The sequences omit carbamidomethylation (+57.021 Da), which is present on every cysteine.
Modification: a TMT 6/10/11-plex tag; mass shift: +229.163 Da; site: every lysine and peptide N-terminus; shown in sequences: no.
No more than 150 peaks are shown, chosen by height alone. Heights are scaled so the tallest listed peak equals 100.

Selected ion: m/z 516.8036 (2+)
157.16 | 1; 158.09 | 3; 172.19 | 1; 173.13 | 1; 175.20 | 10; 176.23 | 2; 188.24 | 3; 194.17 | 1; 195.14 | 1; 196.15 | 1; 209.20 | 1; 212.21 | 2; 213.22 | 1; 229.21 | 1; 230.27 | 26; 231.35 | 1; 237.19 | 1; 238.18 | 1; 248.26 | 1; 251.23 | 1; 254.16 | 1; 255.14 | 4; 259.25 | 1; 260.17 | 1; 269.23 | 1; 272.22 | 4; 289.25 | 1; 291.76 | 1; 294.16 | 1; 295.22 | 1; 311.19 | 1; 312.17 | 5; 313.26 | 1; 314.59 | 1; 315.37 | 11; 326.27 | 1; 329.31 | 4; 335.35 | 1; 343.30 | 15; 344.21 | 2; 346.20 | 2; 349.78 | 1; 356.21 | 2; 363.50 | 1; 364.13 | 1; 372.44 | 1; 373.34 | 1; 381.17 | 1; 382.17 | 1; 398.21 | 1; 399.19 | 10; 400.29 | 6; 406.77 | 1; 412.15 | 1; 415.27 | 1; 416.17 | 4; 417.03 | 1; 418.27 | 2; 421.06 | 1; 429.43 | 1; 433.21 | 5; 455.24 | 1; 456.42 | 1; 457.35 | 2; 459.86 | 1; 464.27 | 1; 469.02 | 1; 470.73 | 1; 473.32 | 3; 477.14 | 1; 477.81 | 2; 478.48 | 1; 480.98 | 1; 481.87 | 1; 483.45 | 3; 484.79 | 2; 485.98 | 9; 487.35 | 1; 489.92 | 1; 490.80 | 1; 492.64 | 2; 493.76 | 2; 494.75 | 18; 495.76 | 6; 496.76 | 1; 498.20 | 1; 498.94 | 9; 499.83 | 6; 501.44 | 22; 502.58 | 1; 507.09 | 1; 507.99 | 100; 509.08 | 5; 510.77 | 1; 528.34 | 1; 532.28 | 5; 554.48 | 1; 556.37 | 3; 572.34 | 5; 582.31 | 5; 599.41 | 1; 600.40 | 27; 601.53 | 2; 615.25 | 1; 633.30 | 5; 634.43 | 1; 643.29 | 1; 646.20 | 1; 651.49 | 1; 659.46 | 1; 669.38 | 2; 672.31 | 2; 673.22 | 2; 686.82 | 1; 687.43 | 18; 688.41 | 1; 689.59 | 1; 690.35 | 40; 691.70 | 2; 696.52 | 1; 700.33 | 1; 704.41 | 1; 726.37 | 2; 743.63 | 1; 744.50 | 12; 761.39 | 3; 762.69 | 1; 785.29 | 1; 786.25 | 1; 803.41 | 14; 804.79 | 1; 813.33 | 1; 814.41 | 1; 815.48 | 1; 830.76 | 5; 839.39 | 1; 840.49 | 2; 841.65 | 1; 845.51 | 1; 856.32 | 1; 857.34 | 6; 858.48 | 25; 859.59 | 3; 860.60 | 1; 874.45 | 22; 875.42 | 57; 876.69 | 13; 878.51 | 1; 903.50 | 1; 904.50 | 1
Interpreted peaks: 175.20 [y1+ +R]; 346.20 [y3+ +GN]; 433.21 [y4+ +S]; 532.28 [y5+ +V]; 633.30 [y6+ +T]; 690.35 [y7+ +G]; 343.30 [b1+ +L]; 400.29 [b2+ +G]; 501.44 [b3+ +T]; 600.40 [b4+ +V]; 687.43 [b5+ +S]; 744.50 [b6+ +G]; 858.48 [b7+ +N]; 158.09 [y1-NH3+]; 272.22 [y2-NH3+]; 416.17 [y4-NH3+]; 483.45 [b3-H2O+]; 582.31 [b4-H2O+]; 669.38 [b5-H2O+]; 726.37 [b6-H2O+]; 840.49 [b7-H2O+]; 315.37 [a1+]; 473.32 [a3+]; 507.99 [parent-H2O++]; 417.03 [y4-NH3+ isotope]; 502.58 [b3+ isotope]; 601.53 [b4+ isotope]; 634.43 [y6+ isotope]; 688.41 [b5+ isotope]; 841.65 [b7-H2O+ isotope]; 859.59 [b7+ isotope]
Proposed peptide: LGTVSGNR, confident, 99%
Mods: only the fixed ones
Chemical formula: C40[13C]4H78N13[15N]O14
Precursor error: -0.0 ppm
Matched intensity: 51%
Backbone bonds with an ion: 7 of 7
Cleavage: one end was not made by the enzyme
Order not fixed by the main ion series: none

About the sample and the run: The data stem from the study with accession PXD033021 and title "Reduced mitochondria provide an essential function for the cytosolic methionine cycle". The analysed material came from Paratrimastix pyriformis. The sample: material: cells; tmt channels: differential centrifugation subcellular fractions (LOPIT). The digesting enzyme was trypsin. How were the spectra acquired? On Orbitrap Fusion, using CID. The fragment scans are low resolution (about ±0.5 m/z).